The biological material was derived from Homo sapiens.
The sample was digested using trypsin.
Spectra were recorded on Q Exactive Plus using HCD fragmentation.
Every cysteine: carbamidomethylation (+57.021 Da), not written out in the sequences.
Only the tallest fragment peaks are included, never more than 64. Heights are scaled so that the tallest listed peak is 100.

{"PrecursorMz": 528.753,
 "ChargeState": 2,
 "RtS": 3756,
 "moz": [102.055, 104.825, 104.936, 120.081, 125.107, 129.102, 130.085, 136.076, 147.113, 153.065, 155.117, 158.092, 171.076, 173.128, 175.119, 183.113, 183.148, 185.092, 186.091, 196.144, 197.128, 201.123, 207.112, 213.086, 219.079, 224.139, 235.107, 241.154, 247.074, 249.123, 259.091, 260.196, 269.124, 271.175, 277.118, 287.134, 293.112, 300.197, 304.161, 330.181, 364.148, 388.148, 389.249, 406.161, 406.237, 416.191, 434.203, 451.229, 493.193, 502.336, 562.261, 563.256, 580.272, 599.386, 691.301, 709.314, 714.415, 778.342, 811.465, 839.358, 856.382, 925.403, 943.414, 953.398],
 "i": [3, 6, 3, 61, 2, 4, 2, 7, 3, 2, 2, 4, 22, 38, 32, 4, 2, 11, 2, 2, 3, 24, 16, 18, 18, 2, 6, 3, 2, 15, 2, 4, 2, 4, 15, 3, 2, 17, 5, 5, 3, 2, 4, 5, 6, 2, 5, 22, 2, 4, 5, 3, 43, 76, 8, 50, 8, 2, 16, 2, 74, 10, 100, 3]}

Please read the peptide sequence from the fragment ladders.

The neutral mass calculated from the precursor m/z 528.753 and charge 2+ is 1055.491 Da.

y ions in order from the C-terminus, measured from water plus a proton (19.018):
y1 175.119: +156.101 = R
y2 304.161: +129.042 = E
y3 451.229: +147.068 = F
y4 580.272: +129.043 = E
y5 709.314: +129.042 = E
y6 856.382: +147.068 = F
y7 943.414: +87.032 = S
Going from the last y ion to the whole peptide (MH+): 113.08 = L/I

Match = ISFEEFER, mass (calc.) = 1055.492 Da. The steps do not tell L from I, so the letters chosen there are not shown by the ladders.

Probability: 0.99
Peak labels: y7 at 943.414; y6 at 856.382; immonium F at 120.081; y5 at 709.314; y4 at 580.272; a2 at 173.128; y1 at 175.119; b2 at 201.123; y3 at 451.229; internal SF-CO at 207.112; internal FE-CO at 249.123; internal FE at 277.118; y7-H2O at 925.403; y5-H2O at 691.301; internal SF at 235.107; y4-H2O at 562.261; y3-NH3 at 434.203; internal FEE at 406.161; y2 at 304.161; b3-H2O at 330.181; y1-NH3 at 158.092; b2-H2O at 183.113; immonium E at 102.055; y2-NH3 at 287.134; internal SFE at 364.148; internal FEE-H2O at 388.148; internal SFEE at 493.193; y6-NH3 at 839.358; internal EE at 259.091
Likely also present: DMPDPLLTR (2+), giving b2 at 247.074; y3 at 389.249; y4 at 502.336; y5 at 599.386; y6 at 714.415; y7 at 811.465